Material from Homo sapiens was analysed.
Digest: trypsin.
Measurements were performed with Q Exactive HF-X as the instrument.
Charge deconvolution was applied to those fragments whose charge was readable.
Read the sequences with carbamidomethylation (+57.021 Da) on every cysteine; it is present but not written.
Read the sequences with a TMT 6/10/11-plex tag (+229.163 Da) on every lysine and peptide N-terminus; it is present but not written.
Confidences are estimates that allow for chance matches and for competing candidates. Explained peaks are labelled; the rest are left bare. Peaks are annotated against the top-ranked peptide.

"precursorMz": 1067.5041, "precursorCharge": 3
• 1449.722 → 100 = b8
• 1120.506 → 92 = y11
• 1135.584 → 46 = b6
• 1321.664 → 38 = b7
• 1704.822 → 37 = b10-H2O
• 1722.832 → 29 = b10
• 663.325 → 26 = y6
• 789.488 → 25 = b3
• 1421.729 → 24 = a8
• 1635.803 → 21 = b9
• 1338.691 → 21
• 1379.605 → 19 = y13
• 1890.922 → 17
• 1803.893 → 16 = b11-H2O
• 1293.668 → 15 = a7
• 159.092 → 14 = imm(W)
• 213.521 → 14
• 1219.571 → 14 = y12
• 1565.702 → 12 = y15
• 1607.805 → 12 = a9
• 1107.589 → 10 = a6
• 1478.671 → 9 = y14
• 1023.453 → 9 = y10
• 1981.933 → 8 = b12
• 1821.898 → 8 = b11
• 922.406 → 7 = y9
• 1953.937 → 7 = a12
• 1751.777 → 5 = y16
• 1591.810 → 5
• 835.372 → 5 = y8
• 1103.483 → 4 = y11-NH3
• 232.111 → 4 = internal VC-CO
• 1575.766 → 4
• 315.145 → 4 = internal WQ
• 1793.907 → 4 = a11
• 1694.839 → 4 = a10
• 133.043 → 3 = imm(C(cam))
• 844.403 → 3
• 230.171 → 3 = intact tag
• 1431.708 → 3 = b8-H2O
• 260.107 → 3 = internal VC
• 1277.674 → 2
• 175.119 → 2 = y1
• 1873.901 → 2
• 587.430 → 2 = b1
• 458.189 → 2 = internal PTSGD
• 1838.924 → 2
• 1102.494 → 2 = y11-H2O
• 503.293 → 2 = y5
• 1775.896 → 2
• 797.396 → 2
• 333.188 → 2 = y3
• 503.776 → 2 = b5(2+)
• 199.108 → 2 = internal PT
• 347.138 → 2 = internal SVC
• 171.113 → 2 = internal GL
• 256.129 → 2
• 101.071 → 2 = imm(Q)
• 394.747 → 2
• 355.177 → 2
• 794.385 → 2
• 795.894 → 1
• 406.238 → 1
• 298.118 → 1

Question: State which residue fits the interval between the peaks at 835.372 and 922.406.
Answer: The observed gap, 87.034, agrees with the residue mass of serine (S), 87.032.

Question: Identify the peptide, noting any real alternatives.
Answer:
#1 KSDCGEWQWSVCVPTSGDCGLGTR (prob. 0.99)

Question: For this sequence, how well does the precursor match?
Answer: Referenced to the computed m/z of 1067.5036, the error is +0.4 ppm.

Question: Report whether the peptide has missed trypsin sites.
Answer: 1, C-terminal to K1.